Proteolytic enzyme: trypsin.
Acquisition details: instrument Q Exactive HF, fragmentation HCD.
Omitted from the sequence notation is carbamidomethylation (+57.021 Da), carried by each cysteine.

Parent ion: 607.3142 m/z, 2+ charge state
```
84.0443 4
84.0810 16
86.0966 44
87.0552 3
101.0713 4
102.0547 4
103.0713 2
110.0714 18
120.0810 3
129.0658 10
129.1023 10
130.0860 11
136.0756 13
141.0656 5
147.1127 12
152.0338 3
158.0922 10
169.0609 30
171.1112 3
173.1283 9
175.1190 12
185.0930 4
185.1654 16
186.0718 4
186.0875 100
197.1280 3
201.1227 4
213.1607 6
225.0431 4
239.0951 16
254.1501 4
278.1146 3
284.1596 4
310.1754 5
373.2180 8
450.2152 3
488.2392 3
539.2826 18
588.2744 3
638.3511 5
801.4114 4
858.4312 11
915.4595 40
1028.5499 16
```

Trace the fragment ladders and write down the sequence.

Neutral mass 1212.614 Da (precursor m/z 607.3142, 2+).

Start at 19.018 (water plus a proton) and follow the y series from the C-terminus:
y1 147.1127: +128.0949 = K
y2 310.1754: +163.0627 = Y
y4 539.2826: +229.1072 = tentatively Q + T, order unknown
y5 638.3511: +99.0685 = V
y6 801.4114: +163.0603 = Y
y7 858.4312: +57.0198 = G
y8 915.4595: +57.0283 = G
y9 1028.5499: +113.0904 = L/I
What is left from the last y ion to MH+: 185.07 = tentatively A + N, or G + Q, order unknown

Sequence with mass gaps: (185.07 Da)LGGYV(229.1072 Da)YK. I and L are not distinguished.

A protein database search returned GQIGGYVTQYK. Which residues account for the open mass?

185.07: GQ, 185.080 by calculation
229.1072: TQ, 229.106 by calculation
Peptide mass: 1212.614 Da (calculated).

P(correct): 0.99
Matched peaks: imm Q-NH3 (84.0443), imm K-NH3 (84.0810), imm L/I (86.0966), imm Q (101.0713), y1-H2O (129.1023), y1-NH3 (130.0860), imm Y (136.0756), y1 (147.1127), a2 (158.0922), b2-NH3 (169.0609), int. IG (171.1112), int. VT-CO (173.1283), b2 (186.0875), int. VT (201.1227), int. GGY (278.1146), y2 (310.1754), y4 (539.2826), y5 (638.3511), y6 (801.4114), y7 (858.4312), y8 (915.4595), y9 (1028.5499)